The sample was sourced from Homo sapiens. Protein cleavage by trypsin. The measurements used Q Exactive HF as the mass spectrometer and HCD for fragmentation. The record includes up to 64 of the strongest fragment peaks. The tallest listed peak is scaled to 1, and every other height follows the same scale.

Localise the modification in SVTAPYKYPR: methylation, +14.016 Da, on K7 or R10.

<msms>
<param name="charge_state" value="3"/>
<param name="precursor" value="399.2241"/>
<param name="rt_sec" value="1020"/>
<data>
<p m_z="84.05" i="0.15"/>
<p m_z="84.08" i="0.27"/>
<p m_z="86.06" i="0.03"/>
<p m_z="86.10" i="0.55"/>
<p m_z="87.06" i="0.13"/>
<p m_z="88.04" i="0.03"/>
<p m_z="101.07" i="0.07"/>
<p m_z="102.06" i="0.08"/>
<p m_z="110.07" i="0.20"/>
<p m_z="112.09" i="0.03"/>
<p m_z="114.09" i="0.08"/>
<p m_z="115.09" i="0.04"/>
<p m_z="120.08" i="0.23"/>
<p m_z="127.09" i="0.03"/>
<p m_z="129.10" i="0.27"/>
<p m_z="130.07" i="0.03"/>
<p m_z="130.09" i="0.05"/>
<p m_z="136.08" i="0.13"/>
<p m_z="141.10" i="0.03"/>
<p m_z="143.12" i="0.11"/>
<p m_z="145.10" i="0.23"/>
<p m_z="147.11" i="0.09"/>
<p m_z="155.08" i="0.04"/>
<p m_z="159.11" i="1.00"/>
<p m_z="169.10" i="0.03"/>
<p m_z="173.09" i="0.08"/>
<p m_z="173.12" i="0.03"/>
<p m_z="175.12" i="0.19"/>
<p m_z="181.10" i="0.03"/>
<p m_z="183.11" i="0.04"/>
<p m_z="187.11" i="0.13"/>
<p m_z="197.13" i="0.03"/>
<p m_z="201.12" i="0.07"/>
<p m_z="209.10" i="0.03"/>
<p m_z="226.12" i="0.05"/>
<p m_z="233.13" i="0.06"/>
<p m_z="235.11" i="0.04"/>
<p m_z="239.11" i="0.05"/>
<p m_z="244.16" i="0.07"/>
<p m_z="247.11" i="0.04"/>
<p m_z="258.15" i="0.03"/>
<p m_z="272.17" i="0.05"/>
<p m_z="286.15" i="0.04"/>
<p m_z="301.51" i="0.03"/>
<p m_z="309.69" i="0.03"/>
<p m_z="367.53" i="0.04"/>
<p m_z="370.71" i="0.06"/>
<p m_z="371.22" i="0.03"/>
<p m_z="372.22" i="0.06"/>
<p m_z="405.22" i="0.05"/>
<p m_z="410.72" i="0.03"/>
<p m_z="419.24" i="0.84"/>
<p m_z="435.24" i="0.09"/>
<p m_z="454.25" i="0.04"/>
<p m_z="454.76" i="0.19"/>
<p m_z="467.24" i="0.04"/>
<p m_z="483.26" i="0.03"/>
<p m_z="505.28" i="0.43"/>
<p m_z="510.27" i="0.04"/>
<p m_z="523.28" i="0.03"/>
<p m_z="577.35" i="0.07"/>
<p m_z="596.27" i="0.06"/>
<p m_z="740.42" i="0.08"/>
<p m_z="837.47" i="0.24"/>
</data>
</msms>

With the modification at K7, the peptide reads SVTAPYK(me)YPR. Localization to K7 is in line with y1 at 175.12, y2 at 272.17 and y3 at 435.24; localization to R10 is not.

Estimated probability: 0.90
Peak identities: y1 (175.12); y2 (272.17); y3 (435.24); y4 (577.35); y5 (740.42); y5 2+ (370.71); y6 (837.47); y6 2+ (419.24); y7 2+ (454.76); y8 2+ (505.28); b2 (187.11); y6-NH3 2+ (410.72); b2-H2O (169.10); a2 (159.11); int TA-CO (145.10); int TA-H2O (155.08); int TA (173.09); int VT-H2O (183.11); int VT (201.12); Y immonium (136.08)